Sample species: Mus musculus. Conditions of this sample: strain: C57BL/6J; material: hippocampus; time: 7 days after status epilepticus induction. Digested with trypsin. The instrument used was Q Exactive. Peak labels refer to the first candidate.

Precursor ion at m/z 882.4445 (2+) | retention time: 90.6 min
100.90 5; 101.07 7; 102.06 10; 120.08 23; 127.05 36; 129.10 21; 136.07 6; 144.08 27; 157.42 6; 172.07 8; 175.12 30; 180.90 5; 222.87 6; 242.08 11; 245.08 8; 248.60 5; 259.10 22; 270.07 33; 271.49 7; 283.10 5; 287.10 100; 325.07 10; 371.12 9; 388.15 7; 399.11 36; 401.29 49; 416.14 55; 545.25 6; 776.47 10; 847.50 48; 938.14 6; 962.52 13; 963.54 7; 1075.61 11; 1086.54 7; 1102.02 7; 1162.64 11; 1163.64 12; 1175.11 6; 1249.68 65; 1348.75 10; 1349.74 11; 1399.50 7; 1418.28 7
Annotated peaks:
175.12 y1
401.29 y3
776.47 y6
847.50 y7
962.52 y8
1075.61 y9
1162.64 y10
1249.68 y11
1348.75 y12
172.07 b1
287.10 b2
416.14 b3
270.07 b2-17
399.11 b3-17
144.08 a1
259.10 a2
388.15 a3
245.08 internal-DE
102.06 imm. E
120.08 imm. F
1163.64 y10 iso1
Best candidate: [+57.0215]-NDEVSSLDAFLDLIR
Probability: 80%
Other candidates: -
Neutral mass: 1762.874 Da